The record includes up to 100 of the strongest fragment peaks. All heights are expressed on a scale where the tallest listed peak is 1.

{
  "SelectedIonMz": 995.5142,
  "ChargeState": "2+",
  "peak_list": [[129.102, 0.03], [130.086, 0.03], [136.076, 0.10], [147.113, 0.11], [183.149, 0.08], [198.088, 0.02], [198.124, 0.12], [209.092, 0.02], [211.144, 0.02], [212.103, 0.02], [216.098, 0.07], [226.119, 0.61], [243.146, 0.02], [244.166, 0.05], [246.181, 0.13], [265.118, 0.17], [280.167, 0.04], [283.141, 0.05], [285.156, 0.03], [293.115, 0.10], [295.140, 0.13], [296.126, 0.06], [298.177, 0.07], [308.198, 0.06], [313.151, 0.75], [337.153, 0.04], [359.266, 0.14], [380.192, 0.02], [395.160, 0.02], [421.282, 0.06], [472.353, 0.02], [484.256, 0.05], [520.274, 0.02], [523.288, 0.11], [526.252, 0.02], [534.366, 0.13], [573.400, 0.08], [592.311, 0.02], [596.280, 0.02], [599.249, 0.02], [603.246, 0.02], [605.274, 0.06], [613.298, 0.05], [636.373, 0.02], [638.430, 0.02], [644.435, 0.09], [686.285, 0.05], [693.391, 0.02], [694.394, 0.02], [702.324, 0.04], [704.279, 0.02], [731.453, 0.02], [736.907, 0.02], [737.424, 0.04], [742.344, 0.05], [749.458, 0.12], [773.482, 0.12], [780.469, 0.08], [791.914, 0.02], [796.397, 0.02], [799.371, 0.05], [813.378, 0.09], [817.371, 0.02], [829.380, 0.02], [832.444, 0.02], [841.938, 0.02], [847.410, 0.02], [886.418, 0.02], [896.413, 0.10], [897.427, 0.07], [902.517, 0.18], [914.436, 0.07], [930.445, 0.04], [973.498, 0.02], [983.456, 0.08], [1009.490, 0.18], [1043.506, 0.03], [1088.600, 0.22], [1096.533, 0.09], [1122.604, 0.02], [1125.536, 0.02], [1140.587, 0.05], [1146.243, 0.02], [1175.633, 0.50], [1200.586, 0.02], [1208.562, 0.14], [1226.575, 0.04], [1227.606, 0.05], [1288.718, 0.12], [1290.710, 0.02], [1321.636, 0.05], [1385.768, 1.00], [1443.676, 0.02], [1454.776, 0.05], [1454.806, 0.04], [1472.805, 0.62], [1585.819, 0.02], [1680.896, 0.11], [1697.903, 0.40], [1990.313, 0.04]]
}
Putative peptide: YEPQSPISWEEATILVK
Certainty: high
Alternatives: nothing close
Modifications: none
Formula: C92H140N20O29
Precursor error: +2.2 ppm
Intensity explained: 70%
Protein match: Laminin subunit beta-2 (LOC113508286, A0A7E5X3R8)
Fragment assignments: 129.102 y1-H2O, 130.086 y1-NH3, 136.076 Y immonium, 147.113 y1, 183.149 int PI-CO, 198.088 int QS-H2O, 198.124 int PQ-CO, 211.144 int PI, 216.098 int QS, 226.119 int PQ, 246.181 y2, 265.118 a2, 280.167 int SPI-H2O, 293.115 b2, 295.140 int PQS-H2O, 298.177 int SPI, 313.151 int PQS, 359.266 y3, 472.353 y4, 484.256 int PISW, 523.288 int PQSPI, 573.400 y5, 613.298 int PISWE, 644.435 y6, 693.391 y12++, 736.907 y13++, 742.344 int PISWEE, 773.482 y7, 902.517 y8, 1088.600 y9, 1175.633 y10, 1288.718 y11, 1385.768 y12, 1454.776 y13-H2O, 1472.805 y13, 1680.896 y15-NH3, 1697.903 y15

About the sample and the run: The study's record names Spodoptera frugiperda and Trichoplusia ni. Experimental condition: strain: High Five; material: cells; extract: tryptic peptides, high pH reversed-phase prefractionated; method: MaxQuant Andromeda peak list, HCD FTMS. Proteolysis was carried out with trypsin. The software merged each recognised isotope cluster into one peak at charge 1.